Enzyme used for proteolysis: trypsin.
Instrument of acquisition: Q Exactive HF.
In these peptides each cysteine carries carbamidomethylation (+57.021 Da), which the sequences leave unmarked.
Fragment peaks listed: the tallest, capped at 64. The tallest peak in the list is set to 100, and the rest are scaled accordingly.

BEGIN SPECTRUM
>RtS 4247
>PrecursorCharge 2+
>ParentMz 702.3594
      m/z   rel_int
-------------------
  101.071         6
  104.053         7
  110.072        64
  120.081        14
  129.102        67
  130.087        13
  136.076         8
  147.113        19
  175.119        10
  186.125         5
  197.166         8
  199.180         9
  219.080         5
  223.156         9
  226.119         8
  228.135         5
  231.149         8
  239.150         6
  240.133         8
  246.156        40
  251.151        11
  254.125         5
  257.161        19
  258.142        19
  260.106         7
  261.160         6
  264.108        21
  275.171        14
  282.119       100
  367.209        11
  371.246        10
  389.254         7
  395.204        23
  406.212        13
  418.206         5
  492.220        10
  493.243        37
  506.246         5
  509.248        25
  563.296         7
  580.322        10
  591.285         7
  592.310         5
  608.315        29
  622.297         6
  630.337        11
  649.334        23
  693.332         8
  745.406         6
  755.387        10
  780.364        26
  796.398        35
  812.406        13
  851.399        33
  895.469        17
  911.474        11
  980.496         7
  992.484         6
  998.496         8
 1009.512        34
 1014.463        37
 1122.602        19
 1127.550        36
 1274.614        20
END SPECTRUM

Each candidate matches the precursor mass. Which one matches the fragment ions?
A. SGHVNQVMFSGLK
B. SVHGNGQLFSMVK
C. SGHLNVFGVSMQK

SGHLNVFGVSMQK, labeled C. b and y ion matches: 4 for A, 1 for B and 19 for C.

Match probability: 0.99
Annotation: 101.071: imm Q; 104.053: imm M; 110.072: imm H; 120.081: imm F; 129.102: y1-H2O; 130.087: y1-NH3; 147.113: y1; 219.080: int(SM); 223.156: int(HL-CO); 228.135: int(LN); 251.151: int(HL); 254.125: a3; 257.161: y2-H2O; 258.142: y2-NH3; 260.106: int(MQ); 264.108: b3-H2O; 275.171: y2; 282.119: b3; 367.209: a4; 395.204: b4; 406.212: y3; 418.206: int(NVFG); 492.220: b5-NH3; 493.243: y4; 509.248: b5; 580.322: a6; 591.285: b6-NH3; 592.310: y5; 608.315: b6; 630.337: y11(2+); 649.334: y6; 755.387: b7; 796.398: y7; 812.406: b8; 895.469: y8; 911.474: b9; 980.496: b10-H2O; 992.484: y9-NH3; 998.496: b10; 1009.512: y9; 1122.602: y10